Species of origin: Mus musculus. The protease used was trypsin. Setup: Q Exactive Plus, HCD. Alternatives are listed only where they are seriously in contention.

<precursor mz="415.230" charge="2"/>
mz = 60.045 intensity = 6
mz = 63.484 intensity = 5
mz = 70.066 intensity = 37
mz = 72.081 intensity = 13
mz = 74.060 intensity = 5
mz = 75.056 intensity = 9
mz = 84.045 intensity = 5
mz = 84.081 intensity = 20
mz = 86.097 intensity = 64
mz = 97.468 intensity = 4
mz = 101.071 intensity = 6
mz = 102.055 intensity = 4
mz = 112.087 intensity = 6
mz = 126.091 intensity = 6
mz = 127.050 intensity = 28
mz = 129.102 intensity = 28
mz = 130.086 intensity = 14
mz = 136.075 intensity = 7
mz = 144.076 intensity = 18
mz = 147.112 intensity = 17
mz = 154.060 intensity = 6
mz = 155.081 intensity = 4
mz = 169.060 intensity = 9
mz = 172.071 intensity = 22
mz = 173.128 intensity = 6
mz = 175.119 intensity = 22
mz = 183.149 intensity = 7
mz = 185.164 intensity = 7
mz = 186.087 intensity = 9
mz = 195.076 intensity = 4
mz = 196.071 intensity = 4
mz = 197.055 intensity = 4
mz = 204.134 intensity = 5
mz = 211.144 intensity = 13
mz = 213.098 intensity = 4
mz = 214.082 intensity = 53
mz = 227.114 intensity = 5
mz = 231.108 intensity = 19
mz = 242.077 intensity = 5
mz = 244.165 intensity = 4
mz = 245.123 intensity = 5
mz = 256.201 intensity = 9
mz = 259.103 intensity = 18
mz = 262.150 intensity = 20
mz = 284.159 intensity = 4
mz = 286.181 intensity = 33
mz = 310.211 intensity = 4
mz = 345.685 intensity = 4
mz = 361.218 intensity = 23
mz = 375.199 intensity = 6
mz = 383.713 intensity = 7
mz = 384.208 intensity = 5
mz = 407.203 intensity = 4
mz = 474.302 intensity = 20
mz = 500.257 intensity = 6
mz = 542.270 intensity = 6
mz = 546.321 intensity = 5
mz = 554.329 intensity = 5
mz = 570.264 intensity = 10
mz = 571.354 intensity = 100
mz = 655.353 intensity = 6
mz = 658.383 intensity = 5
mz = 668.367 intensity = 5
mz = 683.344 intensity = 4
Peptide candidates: {"[Carbamidomethyl]-NSPLVSR": "probable"}
Modified residues: carbamidomethylation on the N-terminus
Formula: C34H60N12O12
Explained intensity: 56%
Protein: Malate dehydrogenase, mitochondrial (Mdh2, P08249)
Residues: 46-52
Organism: Mus musculus
Peak assignments: [(60.045, "immonium S"), (70.066, "immonium P"), (72.081, "immonium V"), (86.097, "immonium L/I"), (112.087, "immonium R-NH3"), (144.076, "a1+"), (172.071, "b1+"), (175.119, "y1+"), (183.149, "internal PL-CO"), (211.144, "internal PL"), (231.108, "a2+"), (242.077, "b2-NH3+"), (245.123, "y2-NH3+"), (259.103, "b2+"), (262.150, "y2+"), (286.181, "y5++"), (310.211, "internal PLV"), (361.218, "y3+"), (474.302, "y4+"), (554.329, "y5-NH3+"), (571.354, "y5+"), (658.383, "y6+")]